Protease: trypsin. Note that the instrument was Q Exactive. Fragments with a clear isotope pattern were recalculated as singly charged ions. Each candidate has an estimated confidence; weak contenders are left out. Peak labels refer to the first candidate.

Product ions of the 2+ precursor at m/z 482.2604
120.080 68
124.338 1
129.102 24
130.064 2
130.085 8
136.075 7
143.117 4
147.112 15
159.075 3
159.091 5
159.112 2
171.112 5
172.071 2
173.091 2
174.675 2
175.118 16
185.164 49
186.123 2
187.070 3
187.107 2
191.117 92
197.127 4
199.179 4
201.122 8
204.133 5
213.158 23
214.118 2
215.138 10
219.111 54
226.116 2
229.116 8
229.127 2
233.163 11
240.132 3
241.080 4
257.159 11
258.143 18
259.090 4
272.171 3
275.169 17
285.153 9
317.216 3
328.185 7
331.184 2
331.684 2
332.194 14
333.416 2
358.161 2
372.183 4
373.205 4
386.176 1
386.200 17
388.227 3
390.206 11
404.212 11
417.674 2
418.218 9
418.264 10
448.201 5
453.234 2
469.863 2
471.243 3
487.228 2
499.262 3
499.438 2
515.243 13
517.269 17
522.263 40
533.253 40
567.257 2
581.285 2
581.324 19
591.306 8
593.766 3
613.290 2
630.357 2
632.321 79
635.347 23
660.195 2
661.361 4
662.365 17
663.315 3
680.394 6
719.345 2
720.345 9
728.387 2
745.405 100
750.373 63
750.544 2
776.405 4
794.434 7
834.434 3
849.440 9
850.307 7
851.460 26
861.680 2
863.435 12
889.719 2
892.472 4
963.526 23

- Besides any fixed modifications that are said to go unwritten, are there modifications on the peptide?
  Nope.

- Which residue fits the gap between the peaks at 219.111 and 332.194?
  The step is 113.083; leucine or isoleucine (L/I) has residue mass 113.084 and matches it.

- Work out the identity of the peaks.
  745.405,y6
191.117,a2
632.321,y5
120.080,imm(F)
219.111,b2
185.164,int. LV-28
533.253,y4
129.102,y1-18
213.158,int. LV
258.143,y2-17
386.200,y3-18
275.169,y2
147.112,y1
332.194,b3
515.243,y4-18
404.212,y3
257.159,y2-18
229.116,int. VE
130.085,y1-17
201.122,int. VE-28
259.090,int. EE
892.472,y7
241.080,int. EE-18
373.205,y6^2
471.243,int. LVEE
358.161,int. VEE

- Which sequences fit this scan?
  * AFLVEEQK: firm

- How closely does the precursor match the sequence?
  Calculation gives m/z 482.2609, hence an error of -1.1 ppm.

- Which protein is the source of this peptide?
  Large ribosomal subunit protein eL34z (RPL34A, Q42351), residues 94 to 101 (other genes whose proteins hold it: 4).

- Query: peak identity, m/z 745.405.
  The identity of the m/z 745.405 peak is y6: the last 6 residues (LVEEQK), charge 1+.

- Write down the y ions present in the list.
  y1, y2, y3, y4, y5, y6 and y7.